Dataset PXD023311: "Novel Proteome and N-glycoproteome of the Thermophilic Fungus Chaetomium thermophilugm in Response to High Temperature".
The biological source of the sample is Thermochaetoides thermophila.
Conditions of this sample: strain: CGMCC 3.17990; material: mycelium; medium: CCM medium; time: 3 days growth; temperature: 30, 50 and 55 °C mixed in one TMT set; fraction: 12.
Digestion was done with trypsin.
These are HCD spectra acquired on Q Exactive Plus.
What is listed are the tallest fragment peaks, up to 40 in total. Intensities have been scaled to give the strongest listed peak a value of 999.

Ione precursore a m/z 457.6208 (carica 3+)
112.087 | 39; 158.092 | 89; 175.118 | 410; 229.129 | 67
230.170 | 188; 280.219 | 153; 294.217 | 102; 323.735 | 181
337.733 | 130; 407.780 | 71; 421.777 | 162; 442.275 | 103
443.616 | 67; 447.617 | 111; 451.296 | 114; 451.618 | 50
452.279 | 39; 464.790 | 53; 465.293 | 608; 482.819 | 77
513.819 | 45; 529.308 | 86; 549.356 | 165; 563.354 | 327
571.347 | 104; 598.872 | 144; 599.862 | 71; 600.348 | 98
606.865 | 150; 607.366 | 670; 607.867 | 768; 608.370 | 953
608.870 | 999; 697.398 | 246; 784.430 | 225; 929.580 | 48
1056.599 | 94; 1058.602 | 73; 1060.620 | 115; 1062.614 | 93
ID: [TMT6plex]-K[TMT6plex]SPASPVAR (confidence 99%)
Modifications: a TMT 6/10/11-plex tag on the N-terminus and a TMT 6/10/11-plex tag on K1; Formula: C55[13C]8H109N15[15N]2O16; Theoretical neutral mass: 1369.8447 Da; Precursor error: -3.0 ppm; Explained intensity: 38%; Bond coverage: 8 of 8; Source protein: Uncharacterized protein (CTHT_0057340, G0SCI4); Protein positions: 164-172; Order not shown by the fragments: none
Peak labels: 112.09 is immonium R-17, 158.09 is y1-17, 175.12 is y1, 229.13 is y2-17, 230.17 is whole tag, 294.22 is b1^2, 337.73 is b2^2, 421.78 is b4^2, 442.28 is y4, 451.62 is precursor-18^3, 465.29 is b5^2, 513.82 is b6^2, 529.31 is y5, 563.35 is b7^2, 598.87 is b8^2, 600.35 is y6, 697.40 is y7, 784.43 is y8, 929.58 is b5